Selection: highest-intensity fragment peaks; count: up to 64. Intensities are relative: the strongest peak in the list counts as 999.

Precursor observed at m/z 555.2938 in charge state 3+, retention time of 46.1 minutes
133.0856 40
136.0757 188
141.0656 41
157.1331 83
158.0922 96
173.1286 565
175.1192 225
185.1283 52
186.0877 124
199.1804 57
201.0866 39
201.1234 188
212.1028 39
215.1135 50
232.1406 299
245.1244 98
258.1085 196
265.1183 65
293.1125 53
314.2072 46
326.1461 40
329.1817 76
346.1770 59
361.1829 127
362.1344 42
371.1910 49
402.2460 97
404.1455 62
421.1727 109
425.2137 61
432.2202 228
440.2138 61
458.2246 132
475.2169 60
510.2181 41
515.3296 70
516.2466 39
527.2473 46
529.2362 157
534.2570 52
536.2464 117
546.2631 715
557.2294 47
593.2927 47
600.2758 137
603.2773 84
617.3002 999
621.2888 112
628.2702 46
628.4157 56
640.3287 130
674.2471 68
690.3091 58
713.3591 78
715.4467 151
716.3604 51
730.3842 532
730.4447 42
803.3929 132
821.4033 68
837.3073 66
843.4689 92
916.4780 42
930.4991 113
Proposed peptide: SLQEYLSILANAEGR (99%)
Modifications: none
Formula: C72H118N20O25
Calculated monoisotopic mass: 1662.8577 Da
Precursor error: +1.1 ppm
Explained intensity: 79%
Order not shown by the fragments: S1-L2
Explained peaks: 136.0757 (imm(Y)) | 157.1331 (internal LA-28) | 158.0922 (y1-17) | 173.1286 (a2) | 175.1192 (y1) | 185.1283 (internal LA) | 186.0877 (internal AN) | 201.0866 (internal AE) | 201.1234 (b2) | 215.1135 (y2-17) | 232.1406 (y2) | 258.1085 (internal QE) | 265.1183 (internal EY-28) | 293.1125 (internal EY) | 314.2072 (internal LSI) | 329.1817 (b3) | 361.1829 (y3) | 371.1910 (internal LQE) | 421.1727 (internal QEY) | 432.2202 (y4) | 440.2138 (b4-18) | 458.2246 (b4) | 529.2362 (y5-17) | 534.2570 (internal LQEY) | 546.2631 (y5) | 593.2927 (a5) | 600.2758 (y6-17) | 603.2773 (b5-18) | 617.3002 (y6) | 621.2888 (b5) | 713.3591 (y7-17) | 716.3604 (b6-18) | 730.3842 (y7) | 803.3929 (b7-18) | 821.4033 (b7) | 843.4689 (y8) | 916.4780 (b8-18) | 930.4991 (y9)

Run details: The enzyme used for digestion was trypsin. MS/MS acquired on Q Exactive.